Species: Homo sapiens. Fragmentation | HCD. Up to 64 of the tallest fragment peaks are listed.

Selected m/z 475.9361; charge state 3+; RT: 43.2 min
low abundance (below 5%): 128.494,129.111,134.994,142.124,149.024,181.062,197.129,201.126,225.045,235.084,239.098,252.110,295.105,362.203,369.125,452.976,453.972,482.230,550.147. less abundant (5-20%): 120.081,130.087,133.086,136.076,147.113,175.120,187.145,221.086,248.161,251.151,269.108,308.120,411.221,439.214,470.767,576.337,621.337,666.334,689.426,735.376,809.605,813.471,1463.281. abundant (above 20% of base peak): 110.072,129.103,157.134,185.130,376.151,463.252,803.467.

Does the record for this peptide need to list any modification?
Modifications to report: none.

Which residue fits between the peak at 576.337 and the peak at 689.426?
Spacing 113.089 -> leucine or isoleucine (L/I), residue mass 113.084.

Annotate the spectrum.
147.113 [y1 +K], 248.161 [y2 +T], 362.203 [y3 +N], 463.252 [y4 +T], 576.337 [y5 +I], 689.426 [y6 +L], 803.467 [y7 +N], 470.767 [y8++ +H], 621.337 [y11++ +LGM], 185.130 [b2 +AI], 129.103 [y1-H2O], 130.087 [y1-NH3], 157.134 [a2], 252.110 [internal HN], 269.108 [internal MH], 439.214 [internal LGMH], 110.072 [imm. H]

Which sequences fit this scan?
AILGMHNLITNTK (almost certain, 99%)

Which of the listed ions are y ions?
y1, y2, y3, y4, y5, y6, y7, y8 and y11.

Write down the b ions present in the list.
b2.

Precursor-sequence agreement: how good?
Referenced to the computed m/z of 475.9343, the error is +3.9 ppm.